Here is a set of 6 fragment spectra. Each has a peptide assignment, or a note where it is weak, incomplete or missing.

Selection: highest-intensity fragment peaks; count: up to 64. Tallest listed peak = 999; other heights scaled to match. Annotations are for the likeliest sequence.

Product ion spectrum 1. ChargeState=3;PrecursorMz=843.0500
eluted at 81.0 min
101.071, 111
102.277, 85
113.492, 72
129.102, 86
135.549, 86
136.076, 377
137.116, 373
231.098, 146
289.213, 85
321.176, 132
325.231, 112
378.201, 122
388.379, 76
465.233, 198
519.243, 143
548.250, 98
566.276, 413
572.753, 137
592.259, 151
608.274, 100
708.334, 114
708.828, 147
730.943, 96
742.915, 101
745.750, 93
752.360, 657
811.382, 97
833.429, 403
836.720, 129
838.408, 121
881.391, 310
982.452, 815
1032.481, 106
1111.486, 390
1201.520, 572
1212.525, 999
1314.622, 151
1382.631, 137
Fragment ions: {"imm(Q)": 101.071, "y1-18": 129.102, "imm(Y)": 136.076, "internal TE": 231.098, "y3": 321.176, "y4": 378.201, "y5": 465.233, "y6": 566.276, "b10^2+": 572.753, "b11-18^2+": 592.259, "b5": 608.274, "b13^2+": 708.334, "y7": 752.360, "prec-18^3+": 836.720, "y8": 881.391, "y9": 982.452, "y10": 1111.486, "b11": 1201.520, "y11": 1212.525, "b12": 1314.622, "y13": 1382.631}
Leading candidate: VEHNQSYSQAGITETEWTSGSSK as its M+1 isotope, 90%
Formula: C106H160N30O42
Taxon: Homo sapiens
Order taken from the database: V1-Q5, S6-A10, S21-K23

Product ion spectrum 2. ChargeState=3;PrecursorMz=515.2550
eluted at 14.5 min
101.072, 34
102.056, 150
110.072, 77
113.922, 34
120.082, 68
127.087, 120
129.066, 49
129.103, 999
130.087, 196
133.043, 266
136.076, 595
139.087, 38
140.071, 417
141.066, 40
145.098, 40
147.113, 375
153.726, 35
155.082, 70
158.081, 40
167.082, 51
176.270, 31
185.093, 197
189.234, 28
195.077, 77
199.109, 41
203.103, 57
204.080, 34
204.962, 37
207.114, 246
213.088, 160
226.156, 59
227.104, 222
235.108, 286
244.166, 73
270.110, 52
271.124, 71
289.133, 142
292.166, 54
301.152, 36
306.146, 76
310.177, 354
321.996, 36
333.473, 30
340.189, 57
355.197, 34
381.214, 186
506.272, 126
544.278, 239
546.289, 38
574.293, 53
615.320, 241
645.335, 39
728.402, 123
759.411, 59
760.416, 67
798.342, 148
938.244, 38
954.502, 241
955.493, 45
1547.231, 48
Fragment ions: {"a1": 101.072, "imm(E)": 102.056, "y1-18": 129.103, "y1-17": 130.087, "imm(C(cam))": 133.043, "imm(Y)": 136.076, "y1": 147.113, "b2-17": 213.088, "y2-18": 292.166, "b3": 301.152, "internal AYA": 306.146, "y2": 310.177, "internal PEI": 340.189, "internal KPE": 355.197, "y3": 381.214, "y4": 544.278, "internal PEIAY": 574.293, "y5": 615.320, "y6": 728.402, "b7-17": 798.342, "y8": 954.502}
Leading candidate: QTAC(+57.02)KPEIAYAYK as its M+1 isotope, 50% / Q(+0.98)TAC(+57.02)KPEIAYAYK, 40%
The extra dalton could be deamidation or an isotope peak.
Taxon: Homo sapiens

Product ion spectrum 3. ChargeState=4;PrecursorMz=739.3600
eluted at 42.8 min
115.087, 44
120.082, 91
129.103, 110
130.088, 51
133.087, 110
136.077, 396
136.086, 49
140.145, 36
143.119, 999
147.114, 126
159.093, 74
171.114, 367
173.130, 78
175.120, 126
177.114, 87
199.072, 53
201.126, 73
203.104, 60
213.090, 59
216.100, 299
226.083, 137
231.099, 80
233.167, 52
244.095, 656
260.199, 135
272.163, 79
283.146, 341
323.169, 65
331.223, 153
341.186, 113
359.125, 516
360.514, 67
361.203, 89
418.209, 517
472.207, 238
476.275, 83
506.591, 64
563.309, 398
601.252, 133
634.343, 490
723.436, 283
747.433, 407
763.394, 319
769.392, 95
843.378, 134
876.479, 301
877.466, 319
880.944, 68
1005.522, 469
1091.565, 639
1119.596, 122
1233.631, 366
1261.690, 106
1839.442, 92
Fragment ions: {"a2": 115.087, "imm(F)": 120.082, "y1-18": 129.103, "y1-17": 130.088, "y1": 147.114, "y2": 260.199, "internal IAS": 272.163, "internal NED": 359.125, "internal NEDL": 472.207, "y4": 476.275, "y5": 563.309, "y6": 634.343, "y7": 747.433, "y8": 876.479, "y9": 1005.522, "y11": 1233.631}
Leading candidate: AAEM(+15.99)LSQLDLFSRNEDLEEIASTDLK, 90%
Formula: C125H204N32O48S
Taxon: Homo sapiens
Order taken from the database: A1-E15, D16-L17, T23-D24

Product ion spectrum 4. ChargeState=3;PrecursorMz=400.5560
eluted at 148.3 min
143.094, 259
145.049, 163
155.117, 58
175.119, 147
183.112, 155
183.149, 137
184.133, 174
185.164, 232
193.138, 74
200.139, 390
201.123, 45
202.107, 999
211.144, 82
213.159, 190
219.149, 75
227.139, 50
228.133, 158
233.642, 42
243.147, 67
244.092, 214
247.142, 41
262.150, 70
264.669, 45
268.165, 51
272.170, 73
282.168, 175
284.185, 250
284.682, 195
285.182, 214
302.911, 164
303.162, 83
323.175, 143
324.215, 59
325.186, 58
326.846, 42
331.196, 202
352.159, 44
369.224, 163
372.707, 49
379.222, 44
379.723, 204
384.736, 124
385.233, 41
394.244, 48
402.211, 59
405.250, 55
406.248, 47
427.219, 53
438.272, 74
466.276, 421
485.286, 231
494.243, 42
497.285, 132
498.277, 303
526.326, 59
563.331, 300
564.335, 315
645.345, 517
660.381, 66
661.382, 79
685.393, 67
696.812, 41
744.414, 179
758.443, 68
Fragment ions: {"y1": 175.119, "y4^2+": 233.642, "y2": 272.170, "y5^2+": 282.168, "y3": 369.224, "y7^2+": 379.222, "y4": 466.276, "y5": 563.331, "y6": 660.381}
Leading candidate: (+43.01)-PSKSPPPPPPR, 99%
Formula: C54H86N16O15
Taxon: Homo sapiens
Order taken from the database: P1-S4

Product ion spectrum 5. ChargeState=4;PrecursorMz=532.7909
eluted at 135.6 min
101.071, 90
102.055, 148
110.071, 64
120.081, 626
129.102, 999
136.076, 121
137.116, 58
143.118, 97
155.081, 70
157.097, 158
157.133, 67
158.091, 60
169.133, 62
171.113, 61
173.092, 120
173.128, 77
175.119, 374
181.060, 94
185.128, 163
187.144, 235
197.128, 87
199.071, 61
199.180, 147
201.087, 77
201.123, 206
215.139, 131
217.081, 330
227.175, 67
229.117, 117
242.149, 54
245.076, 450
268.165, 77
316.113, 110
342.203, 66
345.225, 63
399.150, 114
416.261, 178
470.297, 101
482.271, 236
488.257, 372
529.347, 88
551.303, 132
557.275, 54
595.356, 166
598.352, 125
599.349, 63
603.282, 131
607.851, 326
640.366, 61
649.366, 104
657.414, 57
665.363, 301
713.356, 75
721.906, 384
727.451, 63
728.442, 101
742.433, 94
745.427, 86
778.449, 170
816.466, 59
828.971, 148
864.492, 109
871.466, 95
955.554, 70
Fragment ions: {"imm(Q)": 101.071, "imm(E)": 102.055, "a2": 129.102, "b2": 157.097, "y1-17": 158.091, "y1": 175.119, "internal DEA": 316.113, "internal IID": 342.203, "y4": 488.257, "y9^2+": 551.303, "y5": 603.282, "y10^2+": 607.851, "y11^2+": 665.363, "y12^2+": 721.906, "y13^2+": 778.449, "y14^2+": 828.971, "y15^2+": 864.492}
Leading candidate: GVDEATIIDILTKRN(+0.98)NAQR, 75% / GVDEATIIDILTKRNNAQ(+0.98)R, 10% / GVDEATIIDILTKRNN(+0.98)AQR, 10%
Localization is not certain.
Taxon: Homo sapiens

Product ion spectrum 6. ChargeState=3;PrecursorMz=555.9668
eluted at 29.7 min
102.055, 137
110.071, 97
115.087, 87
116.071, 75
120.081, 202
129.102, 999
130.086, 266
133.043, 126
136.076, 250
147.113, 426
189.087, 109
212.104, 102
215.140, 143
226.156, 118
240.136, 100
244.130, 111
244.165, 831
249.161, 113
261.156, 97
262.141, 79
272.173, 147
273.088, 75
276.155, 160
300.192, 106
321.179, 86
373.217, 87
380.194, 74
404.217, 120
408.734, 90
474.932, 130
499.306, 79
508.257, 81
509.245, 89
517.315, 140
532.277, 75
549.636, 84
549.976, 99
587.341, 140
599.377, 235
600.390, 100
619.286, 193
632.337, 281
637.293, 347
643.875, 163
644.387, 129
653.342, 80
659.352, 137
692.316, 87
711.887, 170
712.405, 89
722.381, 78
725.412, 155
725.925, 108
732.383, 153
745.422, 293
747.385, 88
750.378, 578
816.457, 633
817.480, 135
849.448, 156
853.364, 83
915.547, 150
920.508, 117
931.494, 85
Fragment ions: {"a1": 102.055, "imm(H)": 110.071, "y1-18": 129.102, "y1-17": 130.086, "y1": 147.113, "a2": 215.140, "y2-17": 244.130, "y2": 261.156, "y6^2+": 373.217, "b3": 380.194, "y7^2+": 408.734, "y12^3+": 474.932, "y4": 517.315, "prec-18^3+": 549.636, "b5-18": 619.286, "y5": 632.337, "b5": 637.293, "y12^2+": 711.887, "a6": 722.381, "y6": 745.422, "b6": 750.378, "y7": 816.457, "b7": 849.448}
Leading candidate: ELHEQLVALDKQNK as its M+1 isotope, 90%
Formula: C72H121N21O24
Taxon: Homo sapiens
Order taken from the database: E1-L2, E4-Q5, K11-Q12

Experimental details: Species sampled: Homo sapiens. Proteins were proteolysed with trypsin. The method of fragmentation was HCD.